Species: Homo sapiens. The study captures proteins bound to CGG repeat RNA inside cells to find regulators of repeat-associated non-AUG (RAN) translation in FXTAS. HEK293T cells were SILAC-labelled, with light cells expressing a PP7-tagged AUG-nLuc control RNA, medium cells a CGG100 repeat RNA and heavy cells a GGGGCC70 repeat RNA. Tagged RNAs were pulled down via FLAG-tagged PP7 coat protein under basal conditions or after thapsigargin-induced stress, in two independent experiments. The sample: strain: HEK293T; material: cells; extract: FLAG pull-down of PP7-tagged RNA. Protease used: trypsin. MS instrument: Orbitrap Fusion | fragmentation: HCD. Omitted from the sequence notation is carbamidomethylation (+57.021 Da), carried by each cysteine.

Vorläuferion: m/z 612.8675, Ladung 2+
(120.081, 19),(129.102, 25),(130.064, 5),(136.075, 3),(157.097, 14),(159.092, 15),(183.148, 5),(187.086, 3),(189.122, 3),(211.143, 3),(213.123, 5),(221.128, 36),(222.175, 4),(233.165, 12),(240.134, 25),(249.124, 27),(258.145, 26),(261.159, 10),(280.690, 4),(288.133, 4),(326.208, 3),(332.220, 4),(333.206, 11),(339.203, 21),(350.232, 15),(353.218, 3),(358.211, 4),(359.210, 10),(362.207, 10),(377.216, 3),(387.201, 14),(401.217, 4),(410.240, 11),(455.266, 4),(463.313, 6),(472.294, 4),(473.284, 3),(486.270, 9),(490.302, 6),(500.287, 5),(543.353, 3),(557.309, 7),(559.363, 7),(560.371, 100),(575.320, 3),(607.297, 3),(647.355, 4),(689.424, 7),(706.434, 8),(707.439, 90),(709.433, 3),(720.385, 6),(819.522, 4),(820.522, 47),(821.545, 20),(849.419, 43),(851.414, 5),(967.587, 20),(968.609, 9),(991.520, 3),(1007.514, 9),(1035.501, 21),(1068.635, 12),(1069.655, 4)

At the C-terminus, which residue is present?
Lysine, written K.

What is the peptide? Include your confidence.
GVTFLFPIQAK(+4.03)
Estimated confidence: 99%

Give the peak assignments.
y2+: 222.175
y3+: 350.232
y4+: 463.313
y5+: 560.371
y5++: 280.690
y6+: 707.439
y7+: 820.522
y8+: 967.587
y9+: 1068.635
b2+: 157.097
b3+: 258.145
y3-H2O+: 332.220
y3-NH3+: 333.206
b3-H2O+: 240.134
b4-H2O+: 387.201
b5-H2O+: 500.287
b6-H2O+: 647.355
a2+: 129.102
PI-CO internal: 183.148
PI internal: 211.143
TF-CO internal: 221.128
FL-CO internal: 233.165
TF internal: 249.124
FL internal: 261.159
PIQ internal: 339.203
LFP internal: 358.211
TFL internal: 362.207
PIQA internal: 410.240
FPIQ internal: 486.270
imm. F: 120.081

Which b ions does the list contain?
b2 and b3.